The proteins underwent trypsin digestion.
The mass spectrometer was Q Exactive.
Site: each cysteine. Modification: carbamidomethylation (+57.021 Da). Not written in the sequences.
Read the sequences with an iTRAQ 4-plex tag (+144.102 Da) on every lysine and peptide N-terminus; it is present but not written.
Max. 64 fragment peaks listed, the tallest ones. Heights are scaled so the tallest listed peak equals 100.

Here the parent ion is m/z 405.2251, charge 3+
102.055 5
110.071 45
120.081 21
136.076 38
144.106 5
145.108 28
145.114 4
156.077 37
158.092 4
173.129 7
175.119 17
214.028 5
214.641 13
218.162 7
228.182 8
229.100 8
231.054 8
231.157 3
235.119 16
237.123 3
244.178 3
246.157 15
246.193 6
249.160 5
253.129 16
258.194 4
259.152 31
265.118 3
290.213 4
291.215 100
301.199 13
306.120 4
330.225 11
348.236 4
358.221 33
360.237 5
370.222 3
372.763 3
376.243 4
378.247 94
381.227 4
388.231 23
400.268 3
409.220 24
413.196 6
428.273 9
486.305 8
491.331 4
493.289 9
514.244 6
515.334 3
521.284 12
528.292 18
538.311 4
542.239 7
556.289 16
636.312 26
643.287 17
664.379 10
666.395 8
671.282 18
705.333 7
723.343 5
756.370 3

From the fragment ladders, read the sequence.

At charge 3+, a precursor m/z of 405.2251 gives a neutral mass of 1212.653 Da.

y fragments, read from the C-terminus, starting with one water and one proton (19.018):
y1 291.215: +272.197 = K(+144.10)
y2 378.247: +87.032 = S
y3 491.331: +113.084 = L/I
Last y -> MH+ (whole peptide): 722.33 = a stretch of undetermined residues

In the b series, reading runs from the N-terminus and begins at a proton (1.007):
b1 259.152: +258.145 = N with the terminal +144.10
b2 358.221: +99.069 = V
b3 521.284: +163.063 = Y
b4 636.312: +115.028 = D
b5 723.343: +87.031 = S
From the last b ion to the whole peptide (MH+ - H2O): 472.31 = a stretch of undetermined residues

Record: peptide NVYDSISK, matched; mass 1212.659 Da, calculated. The masses do not tell L from I, so that choice is not read from the ladders.

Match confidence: 0.99
Assignments:
ion	m/z
immonium Y	136.076
tag ion	145.108
a(1)	231.157
b(1)	259.152
y(1)	291.215
a(2)	330.225
b(2)	358.221
y(2)-H2O	360.237
y(2)	378.247
y(3)	491.331
a(3)	493.289
b(3)	521.284
b(4)	636.312
b(5)-H2O	705.333
b(5)	723.343